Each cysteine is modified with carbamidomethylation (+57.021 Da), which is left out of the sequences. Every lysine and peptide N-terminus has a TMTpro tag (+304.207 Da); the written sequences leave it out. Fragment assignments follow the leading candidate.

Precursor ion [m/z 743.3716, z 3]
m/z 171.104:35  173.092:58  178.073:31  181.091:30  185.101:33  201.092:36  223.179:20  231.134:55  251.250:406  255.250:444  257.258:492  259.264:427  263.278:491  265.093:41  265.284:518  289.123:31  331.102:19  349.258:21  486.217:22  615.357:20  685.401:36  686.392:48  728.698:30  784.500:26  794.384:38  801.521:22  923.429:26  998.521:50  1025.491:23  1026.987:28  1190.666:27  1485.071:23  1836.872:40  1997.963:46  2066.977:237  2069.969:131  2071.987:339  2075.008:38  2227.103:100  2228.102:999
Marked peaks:
y(4)-NH3: 784.50
b(5): 794.38
y(4): 801.52
b(6): 923.43
y(7): 1190.67
y(13): 1836.87
p: 2228.10
ID: SSAEDEDCQTPRPK
Confidence: 90%
Could also be: none
Molecular formula: C79[13C]14H152N22[15N]4O34S; Mass error: -4.8 ppm; Backbone bonds with an ion: 5 of 13; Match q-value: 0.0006; Order taken from the database: S2-D5, C8-T10, P11-K14

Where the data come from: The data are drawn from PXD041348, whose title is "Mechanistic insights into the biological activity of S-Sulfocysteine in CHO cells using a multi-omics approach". Sample species: Cricetulus griseus. For digestion, trypsin was used. Instrument | timsTOF Pro.